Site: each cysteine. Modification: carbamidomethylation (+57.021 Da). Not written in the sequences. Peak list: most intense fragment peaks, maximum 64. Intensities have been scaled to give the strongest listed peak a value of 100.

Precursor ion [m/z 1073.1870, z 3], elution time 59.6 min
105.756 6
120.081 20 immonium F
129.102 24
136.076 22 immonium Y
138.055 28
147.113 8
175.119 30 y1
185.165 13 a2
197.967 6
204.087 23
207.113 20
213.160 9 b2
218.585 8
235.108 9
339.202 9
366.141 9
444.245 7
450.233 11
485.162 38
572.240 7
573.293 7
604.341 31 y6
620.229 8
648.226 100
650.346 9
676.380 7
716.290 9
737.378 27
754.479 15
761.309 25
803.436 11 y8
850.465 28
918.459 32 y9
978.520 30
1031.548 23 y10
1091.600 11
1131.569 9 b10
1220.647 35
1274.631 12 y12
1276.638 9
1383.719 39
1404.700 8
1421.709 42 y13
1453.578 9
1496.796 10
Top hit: IVEEANKAFEYNM(ox)QIFNELDQAGSTLAR [0.90]
Mods: oxidation on M13; Chemical formula: C140H217N37O48S; Precursor error: -0.2 ppm; Share of listed intensity explained: 30%; Bonds covered: 9 of 27; Protein match: Heme oxygenase 2 (HMOX2, P30519); Location: 219-246; Organism: Homo sapiens; Order not fixed by the main ion series: I1-V2, E3-E10, Y11-I15, N17-E18, Q21-A22, G23-A27

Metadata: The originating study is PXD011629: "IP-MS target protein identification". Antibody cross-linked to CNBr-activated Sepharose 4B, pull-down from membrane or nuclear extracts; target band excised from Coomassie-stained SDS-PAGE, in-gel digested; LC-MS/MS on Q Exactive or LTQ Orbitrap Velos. Experimental condition: material: SDS-PAGE gel band of immunoprecipitate; treatment: immunoprecipitation with monoclonal antibody; extract: antibody pull-down, in-gel digest. Peptides were generated by digestion with trypsin. Fragmentation: HCD.